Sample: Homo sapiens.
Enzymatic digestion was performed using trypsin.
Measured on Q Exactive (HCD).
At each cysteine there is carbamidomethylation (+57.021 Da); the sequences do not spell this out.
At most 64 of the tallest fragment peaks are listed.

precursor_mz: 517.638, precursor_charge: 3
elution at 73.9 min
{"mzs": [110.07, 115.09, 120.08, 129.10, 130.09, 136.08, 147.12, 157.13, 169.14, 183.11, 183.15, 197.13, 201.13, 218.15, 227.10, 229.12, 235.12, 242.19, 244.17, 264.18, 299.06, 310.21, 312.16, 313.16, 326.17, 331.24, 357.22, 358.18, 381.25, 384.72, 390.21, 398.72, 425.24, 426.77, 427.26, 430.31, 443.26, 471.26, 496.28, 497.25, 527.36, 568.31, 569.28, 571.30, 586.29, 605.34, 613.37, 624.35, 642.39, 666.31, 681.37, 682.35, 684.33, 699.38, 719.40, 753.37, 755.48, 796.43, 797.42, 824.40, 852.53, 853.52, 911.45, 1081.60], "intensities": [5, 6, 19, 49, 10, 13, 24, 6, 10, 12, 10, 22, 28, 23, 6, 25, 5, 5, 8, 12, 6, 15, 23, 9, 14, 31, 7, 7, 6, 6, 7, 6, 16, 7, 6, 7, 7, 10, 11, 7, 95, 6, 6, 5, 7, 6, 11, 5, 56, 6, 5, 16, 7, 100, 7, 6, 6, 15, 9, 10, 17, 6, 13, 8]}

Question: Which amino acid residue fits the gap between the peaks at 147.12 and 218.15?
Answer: The match is alanine (A): gap 71.03, residue mass 71.04.

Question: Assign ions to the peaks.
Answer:
129.10  y1-H2O
130.09  y1-NH3
147.12  y1
169.14  int(PV-CO)
197.13  int(PV)
201.13  a2
218.15  y2
229.12  b2
242.19  int(LK)
264.18  y5^2
310.21  int(PVL)
312.16  int(DPV)
326.17  int(PLD)
331.24  y3
357.22  int(DLK)
358.18  int(KDN)
381.25  int(PVLA)
390.21  b7-NH3^2
398.72  b7^2
425.24  int(LDPV)
426.77  y8^2
430.31  y4
527.36  y5
568.31  b5-NH3
605.34  y11^2
642.39  y6
681.37  b6-H2O
682.35  b6-NH3
699.38  b6
719.40  y13^2
755.48  y7
796.43  b7
852.53  y8
1081.60  y10

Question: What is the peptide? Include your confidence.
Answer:
1. LDLKDNPLDPVLAK (near certain)